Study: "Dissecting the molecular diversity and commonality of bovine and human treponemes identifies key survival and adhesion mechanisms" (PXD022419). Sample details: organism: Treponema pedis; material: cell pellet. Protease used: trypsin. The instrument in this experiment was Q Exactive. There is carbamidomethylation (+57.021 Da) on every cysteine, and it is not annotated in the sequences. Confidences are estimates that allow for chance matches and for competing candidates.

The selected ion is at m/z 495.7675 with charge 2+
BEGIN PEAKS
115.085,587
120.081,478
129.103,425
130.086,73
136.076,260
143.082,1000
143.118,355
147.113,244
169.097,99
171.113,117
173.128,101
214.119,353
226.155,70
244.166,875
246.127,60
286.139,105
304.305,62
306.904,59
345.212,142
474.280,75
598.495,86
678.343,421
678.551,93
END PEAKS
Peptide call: AAAVADFTPK
Estimated confidence: confident, 99%
Next best: n/a
Formula: C45H71N11O14
Monoisotopic mass: 989.5182 Da
Precursor mass error: +2.3 ppm
Matched intensity: 85%
Bond coverage: 6 of 9
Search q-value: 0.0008
Protein match: Coenzyme A biosynthesis bifunctional protein CoaBC (dfp, S5ZQL9)
Residues: 271-280
Neutral mass: 989.520 Da
Order taken from the database: A5-F7
Peaks accounted for: 147.113 is y1+, 244.166 is y2+, 345.212 is y3+, 678.343 is y6+, 143.082 is b2+, 214.119 is b3+, 129.103 is y1-H2O+, 130.086 is y1-NH3+, 226.155 is y2-H2O+, 115.085 is a2+, 143.118 is internal AV-CO, 171.113 is internal AV, 286.139 is internal VAD, 120.081 is immonium F